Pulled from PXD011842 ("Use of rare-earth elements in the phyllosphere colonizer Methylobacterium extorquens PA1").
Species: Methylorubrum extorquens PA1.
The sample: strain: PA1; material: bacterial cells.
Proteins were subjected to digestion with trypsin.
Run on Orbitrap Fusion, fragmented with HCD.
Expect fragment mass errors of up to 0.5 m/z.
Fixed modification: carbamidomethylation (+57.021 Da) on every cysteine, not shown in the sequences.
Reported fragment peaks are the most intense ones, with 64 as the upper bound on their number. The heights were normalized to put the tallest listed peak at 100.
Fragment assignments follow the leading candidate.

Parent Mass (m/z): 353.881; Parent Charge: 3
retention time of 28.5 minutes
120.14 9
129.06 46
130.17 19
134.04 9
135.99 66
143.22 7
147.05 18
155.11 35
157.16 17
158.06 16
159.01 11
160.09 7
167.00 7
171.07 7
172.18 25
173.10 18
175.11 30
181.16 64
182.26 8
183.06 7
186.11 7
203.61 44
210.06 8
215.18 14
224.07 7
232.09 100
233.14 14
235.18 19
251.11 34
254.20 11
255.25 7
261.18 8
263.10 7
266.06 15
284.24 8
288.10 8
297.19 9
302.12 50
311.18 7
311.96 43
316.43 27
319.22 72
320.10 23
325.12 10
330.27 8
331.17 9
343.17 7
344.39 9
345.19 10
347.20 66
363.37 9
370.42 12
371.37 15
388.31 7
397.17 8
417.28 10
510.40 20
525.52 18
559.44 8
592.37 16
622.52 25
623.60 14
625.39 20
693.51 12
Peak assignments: 147.05 is y1 +K | 388.31 is y3 +QL | 525.52 is y4 +H | 622.52 is y5 +P | 311.96 is y5++ | 693.51 is y6 +A | 347.20 is y6++ | 232.09 is y6+++ | 397.17 is y7++ +V | 370.42 is y3-H2O | 371.37 is y3-NH3
ID: LPGVAPHQLK
P(correct): 98%
Mods: none
Molecular formula: C49H82N14O12
Calculated mass: 1058.6237 Da
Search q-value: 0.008